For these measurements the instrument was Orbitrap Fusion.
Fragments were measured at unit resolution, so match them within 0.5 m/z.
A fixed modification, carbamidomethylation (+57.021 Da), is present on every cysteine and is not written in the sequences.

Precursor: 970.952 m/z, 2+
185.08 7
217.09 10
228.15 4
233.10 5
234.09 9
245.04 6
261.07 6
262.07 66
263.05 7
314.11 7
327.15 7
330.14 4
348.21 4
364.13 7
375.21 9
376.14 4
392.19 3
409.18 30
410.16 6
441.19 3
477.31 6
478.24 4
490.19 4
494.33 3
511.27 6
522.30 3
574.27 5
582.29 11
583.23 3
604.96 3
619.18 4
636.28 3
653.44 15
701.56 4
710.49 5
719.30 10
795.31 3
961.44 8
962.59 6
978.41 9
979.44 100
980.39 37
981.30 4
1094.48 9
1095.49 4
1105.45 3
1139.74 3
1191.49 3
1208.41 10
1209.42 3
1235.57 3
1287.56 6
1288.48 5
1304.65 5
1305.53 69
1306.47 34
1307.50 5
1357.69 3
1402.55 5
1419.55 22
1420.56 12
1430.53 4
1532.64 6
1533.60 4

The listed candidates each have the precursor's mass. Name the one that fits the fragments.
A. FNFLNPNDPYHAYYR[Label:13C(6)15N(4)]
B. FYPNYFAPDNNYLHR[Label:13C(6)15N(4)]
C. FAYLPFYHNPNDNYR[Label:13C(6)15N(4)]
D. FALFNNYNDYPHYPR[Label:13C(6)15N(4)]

FNFLNPNDPYHAYYR[Label:13C(6)15N(4)], listed as A. b and y ions that find a matching peak: 21 for A, 5 for B, 2 for C and 2 for D.

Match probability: 99%
Fragment assignments: {"y1+": 185.08, "y2+": 348.21, "y3+": 511.27, "y4+": 582.29, "y5+": 719.30, "y7+": 979.44, "y7++": 490.19, "y8+": 1094.48, "y9+": 1208.41, "y9++": 604.96, "y10+": 1305.53, "y10++": 653.44, "y11+": 1419.55, "y11++": 710.49, "y12+": 1532.64, "b2+": 262.07, "b3+": 409.18, "b4+": 522.30, "b5+": 636.28, "b12+": 1430.53, "y2-H2O+": 330.14, "y7-H2O+": 961.44, "y9-NH3+": 1191.49, "y10-H2O+": 1287.56, "b2-NH3+": 245.04, "b3-NH3+": 392.19, "b5-NH3+": 619.18, "a2+": 234.09, "b3+ 13C": 410.16, "y4+ 13C": 583.23, "y7-H2O+ 13C": 962.59, "y7+ 13C": 980.39, "y8+ 13C": 1095.49, "y9+ 13C": 1209.42, "y10+ 13C": 1306.47, "y11+ 13C": 1420.56, "y12+ 13C": 1533.60}